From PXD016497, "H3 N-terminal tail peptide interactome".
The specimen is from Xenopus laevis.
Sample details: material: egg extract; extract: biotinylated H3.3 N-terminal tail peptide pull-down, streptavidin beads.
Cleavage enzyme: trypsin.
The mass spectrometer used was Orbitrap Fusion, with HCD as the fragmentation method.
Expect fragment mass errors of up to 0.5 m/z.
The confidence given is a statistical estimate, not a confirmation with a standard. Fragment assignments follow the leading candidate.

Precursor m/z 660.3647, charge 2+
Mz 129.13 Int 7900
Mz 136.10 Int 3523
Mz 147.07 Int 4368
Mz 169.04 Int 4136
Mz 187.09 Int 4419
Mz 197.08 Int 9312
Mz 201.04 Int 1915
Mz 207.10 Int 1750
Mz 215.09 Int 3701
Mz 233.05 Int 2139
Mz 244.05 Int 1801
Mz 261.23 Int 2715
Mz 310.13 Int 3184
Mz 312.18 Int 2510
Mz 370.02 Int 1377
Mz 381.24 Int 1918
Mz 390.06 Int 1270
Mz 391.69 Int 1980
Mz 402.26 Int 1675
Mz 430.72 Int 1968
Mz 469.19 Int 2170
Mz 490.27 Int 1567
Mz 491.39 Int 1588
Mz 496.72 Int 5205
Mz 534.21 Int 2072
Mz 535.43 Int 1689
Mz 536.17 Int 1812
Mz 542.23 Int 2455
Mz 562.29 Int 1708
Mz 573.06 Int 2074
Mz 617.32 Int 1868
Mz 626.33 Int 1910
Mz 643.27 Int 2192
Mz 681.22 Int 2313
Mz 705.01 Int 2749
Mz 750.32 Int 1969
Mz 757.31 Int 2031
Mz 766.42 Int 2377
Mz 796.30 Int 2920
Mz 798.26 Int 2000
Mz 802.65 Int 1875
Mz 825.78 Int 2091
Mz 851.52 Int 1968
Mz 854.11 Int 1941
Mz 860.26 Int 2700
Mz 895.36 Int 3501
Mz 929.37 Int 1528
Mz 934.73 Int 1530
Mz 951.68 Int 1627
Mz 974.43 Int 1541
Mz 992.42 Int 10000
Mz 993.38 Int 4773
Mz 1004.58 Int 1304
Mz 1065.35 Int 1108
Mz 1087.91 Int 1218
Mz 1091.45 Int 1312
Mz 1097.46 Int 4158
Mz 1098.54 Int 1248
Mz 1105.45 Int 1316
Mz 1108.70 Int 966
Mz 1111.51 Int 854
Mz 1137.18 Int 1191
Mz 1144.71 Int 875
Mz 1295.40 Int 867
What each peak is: 147.07 y1 +K | 261.23 y2 +N | 534.21 y5 +TTA | 681.22 y6 +F | 796.30 y7 +D | 895.36 y8 +V | 992.42 y9 +P | 496.72 y9^2+ | 1105.45 y10 +L | 215.09 b2 +IT | 129.13 y1-18 | 244.05 y2-17 | 974.43 y9-18 | 197.08 b2-18 | 310.13 b3-18 | 187.09 a2 | 993.38 y9 iso1
Interpretation: ITLPVDFTTANK (0.99)
Formula: C60H98N14O19
Monoisotopic mass: 1318.7133 Da
Precursor mass error: +1.2 ppm
Intensity explained: 44%
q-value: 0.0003
Order not shown by the fragments: I1-T2, T8-A10